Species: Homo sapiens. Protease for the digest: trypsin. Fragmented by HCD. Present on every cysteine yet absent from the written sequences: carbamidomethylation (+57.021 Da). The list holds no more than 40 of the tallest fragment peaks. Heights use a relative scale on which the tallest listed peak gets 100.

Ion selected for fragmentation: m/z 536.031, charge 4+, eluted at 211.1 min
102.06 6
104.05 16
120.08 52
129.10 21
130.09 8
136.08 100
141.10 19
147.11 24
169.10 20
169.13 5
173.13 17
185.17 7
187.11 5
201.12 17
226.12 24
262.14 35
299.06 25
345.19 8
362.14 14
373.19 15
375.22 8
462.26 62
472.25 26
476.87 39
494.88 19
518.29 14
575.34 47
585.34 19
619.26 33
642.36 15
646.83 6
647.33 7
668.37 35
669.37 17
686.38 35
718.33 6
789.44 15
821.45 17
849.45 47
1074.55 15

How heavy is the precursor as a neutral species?
Computed: 2140.095 Da. Method: (m/z − 1.00728) × 4.

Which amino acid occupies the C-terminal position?
Residue: lysine (K).

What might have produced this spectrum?
VRTDITYPAGFMDVISIDK
Confidence in the match: confident, 99%

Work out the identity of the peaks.
imm(M) (104.05) | imm(F) (120.08) | y(1)-H2O+ (129.10) | y(1)-NH3+ (130.09) | imm(Y) (136.08) | int PA-CO (141.10) | y(1)+ (147.11) | int PA (169.10) | int IS-CO (173.13) | int IS (201.12) | int PAG (226.12) | y(2)+ (262.14) | int PAGF (373.19) | y(3)+ (375.22) | y(4)+ (462.26) | b(4)+ (472.25) | y(5)+ (575.34) | b(5)+ (585.34) | int PAGFMD (619.26) | y(12)++ (646.83) | y(12)++ iso1 (647.33) | b(6)-H2O+ (668.37) | b(6)+ (686.38) | y(7)+ (789.44) | a(7)+ (821.45) | b(7)+ (849.45) | b(10)+ (1074.55)

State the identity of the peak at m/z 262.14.
What appears at m/z 262.14 is y(2)+, namely the last 2 residues (DK), charge 1+.